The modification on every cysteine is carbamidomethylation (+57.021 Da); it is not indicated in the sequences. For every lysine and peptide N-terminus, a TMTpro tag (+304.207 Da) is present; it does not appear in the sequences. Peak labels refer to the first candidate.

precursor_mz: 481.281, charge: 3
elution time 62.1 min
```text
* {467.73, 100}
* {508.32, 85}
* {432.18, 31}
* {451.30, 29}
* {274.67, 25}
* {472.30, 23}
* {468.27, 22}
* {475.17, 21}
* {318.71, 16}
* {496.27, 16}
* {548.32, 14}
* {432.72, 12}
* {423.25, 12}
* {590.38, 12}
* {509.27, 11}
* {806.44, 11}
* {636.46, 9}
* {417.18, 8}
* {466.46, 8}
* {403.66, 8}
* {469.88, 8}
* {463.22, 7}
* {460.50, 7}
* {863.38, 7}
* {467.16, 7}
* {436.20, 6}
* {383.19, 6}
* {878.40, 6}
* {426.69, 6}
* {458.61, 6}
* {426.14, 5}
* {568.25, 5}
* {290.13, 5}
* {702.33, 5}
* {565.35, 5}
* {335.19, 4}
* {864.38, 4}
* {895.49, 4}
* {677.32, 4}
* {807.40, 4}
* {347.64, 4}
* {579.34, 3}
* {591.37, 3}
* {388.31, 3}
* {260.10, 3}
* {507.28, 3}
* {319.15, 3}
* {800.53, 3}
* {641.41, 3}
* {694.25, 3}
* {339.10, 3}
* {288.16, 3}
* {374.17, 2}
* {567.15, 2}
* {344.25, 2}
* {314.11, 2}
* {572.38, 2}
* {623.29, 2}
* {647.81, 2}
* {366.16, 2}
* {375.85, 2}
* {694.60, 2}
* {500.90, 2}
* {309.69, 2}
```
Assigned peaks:
451.30 y1
508.32 y2
579.34 y3
636.46 y4
318.71 y4++
383.19 y5++
677.32 b3
806.44 b4
403.66 b4++
863.38 b5
432.18 b5++
467.73 b6++
496.27 b7++
423.25 b5-H2O++
509.27 y2 iso1
807.40 b4 iso1
864.38 b5 iso1
Assignment: VSWEGAGK (high, 98%)
Modified residues: only the fixed ones
Bond coverage: 5 of 7
Protein match: Putative membrane protein (KY5_4427c, A0A291QDB9)
Residues: 127-134
Organism: Streptomyces formicae
Precursor neutral mass: 1440.821 Da
Stretches of unproven order: V1-W3

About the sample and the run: The sample comes from Streptomyces formicae. The sample: material: whole-cell biomass; medium: SFM agar; time: 5 days growth. Digestion was done with trypsin. Instrument used: Orbitrap Eclipse. Fragmentation used: CID. MS2 resolution: low (0.5 m/z tolerance).